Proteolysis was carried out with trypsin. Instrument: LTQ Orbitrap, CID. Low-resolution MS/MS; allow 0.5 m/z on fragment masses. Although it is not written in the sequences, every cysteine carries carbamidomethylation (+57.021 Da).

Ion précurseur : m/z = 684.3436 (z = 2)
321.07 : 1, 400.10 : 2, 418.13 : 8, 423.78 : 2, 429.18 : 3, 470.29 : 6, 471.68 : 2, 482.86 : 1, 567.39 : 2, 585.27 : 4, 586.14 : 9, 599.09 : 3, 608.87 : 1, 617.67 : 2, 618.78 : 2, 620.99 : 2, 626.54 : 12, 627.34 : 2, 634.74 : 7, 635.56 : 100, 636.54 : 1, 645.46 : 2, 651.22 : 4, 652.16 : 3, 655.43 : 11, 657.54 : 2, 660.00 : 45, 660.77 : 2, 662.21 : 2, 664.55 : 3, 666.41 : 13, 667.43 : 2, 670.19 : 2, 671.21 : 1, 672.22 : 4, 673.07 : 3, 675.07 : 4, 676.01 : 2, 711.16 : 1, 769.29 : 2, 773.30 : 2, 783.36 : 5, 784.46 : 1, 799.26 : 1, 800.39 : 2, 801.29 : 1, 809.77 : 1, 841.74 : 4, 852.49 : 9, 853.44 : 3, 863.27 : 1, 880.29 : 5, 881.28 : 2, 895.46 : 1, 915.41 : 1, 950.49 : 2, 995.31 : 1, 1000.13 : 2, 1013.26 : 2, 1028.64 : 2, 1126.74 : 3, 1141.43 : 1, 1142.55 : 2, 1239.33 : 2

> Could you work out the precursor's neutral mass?
Mass (neutral) 1366.673 Da, computed as (m/z − 1.00728) × 2.

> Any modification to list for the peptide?
The answer is yes: phosphorylation on S8.

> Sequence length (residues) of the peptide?
Its length is 12 residues.

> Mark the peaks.
y4 418.13, y5 585.27, y7 769.29, b4 470.29, b7 783.36, y4-H2O 400.10, y8-H3PO4 800.39, y8-H2O 880.29, y9-H3PO4 915.41, b8-H3PO4 852.49, prec-H3PO4++ 635.56, b7 13C 784.46, b8-H3PO4 13C 853.44

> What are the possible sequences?
KLLDEALS[Phospho]PSSK
P(correct): 0.98

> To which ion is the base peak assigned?
m/z 635.56 is due to prec-H3PO4++, that is, the whole peptide after loss of phosphoric acid.

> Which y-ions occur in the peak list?
y4, y5 and y7.